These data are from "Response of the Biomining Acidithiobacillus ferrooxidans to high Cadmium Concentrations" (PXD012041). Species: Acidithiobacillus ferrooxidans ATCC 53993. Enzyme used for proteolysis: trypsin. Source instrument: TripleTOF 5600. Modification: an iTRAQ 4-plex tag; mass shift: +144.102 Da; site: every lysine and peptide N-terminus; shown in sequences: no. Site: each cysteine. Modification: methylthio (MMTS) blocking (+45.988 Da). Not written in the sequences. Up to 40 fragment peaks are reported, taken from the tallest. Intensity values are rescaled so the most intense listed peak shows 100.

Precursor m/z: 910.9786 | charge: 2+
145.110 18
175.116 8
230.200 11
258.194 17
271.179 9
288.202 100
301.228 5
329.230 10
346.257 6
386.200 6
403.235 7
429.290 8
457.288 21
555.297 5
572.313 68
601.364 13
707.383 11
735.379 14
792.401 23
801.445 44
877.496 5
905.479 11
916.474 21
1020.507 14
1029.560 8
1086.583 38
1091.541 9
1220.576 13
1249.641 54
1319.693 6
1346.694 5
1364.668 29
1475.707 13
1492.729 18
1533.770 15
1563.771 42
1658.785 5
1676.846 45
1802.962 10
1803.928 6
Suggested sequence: LAQDYGIDAEVVDLR (confidence 99%)
Chemical formula: C77[13C]3H129N20[15N]O27; Calculated monoisotopic mass: 1819.9438 Da; Mass error: -0.6 ppm; Share of listed intensity explained: 88%; Backbone bonds with an ion: 13 of 14; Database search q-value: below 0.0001; Measured neutral mass: 1819.943 Da
Ion assignments: 145.110 intact tag | 175.116 y1+ | 230.200 a1+ | 258.194 b1+ | 271.179 y2-NH3+ | 288.202 y2+ | 329.230 b2+ | 386.200 y3-NH3+ | 403.235 y3+ | 429.290 a3+ | 457.288 b3+ | 555.297 b4-NH3+ | 572.313 b4+ | 601.364 y5+ | 707.383 a5+ | 735.379 b5+ | 792.401 b6+ | 801.445 y7+ | 905.479 b7+ | 916.474 y8+ | 1020.507 b8+ | 1029.560 y9+ | 1086.583 y10+ | 1091.541 b9+ | 1220.576 b10+ | 1249.641 y11+ | 1364.668 y12+ | 1475.707 y13-NH3+ | 1492.729 y13+ | 1533.770 b13+ | 1563.771 y14+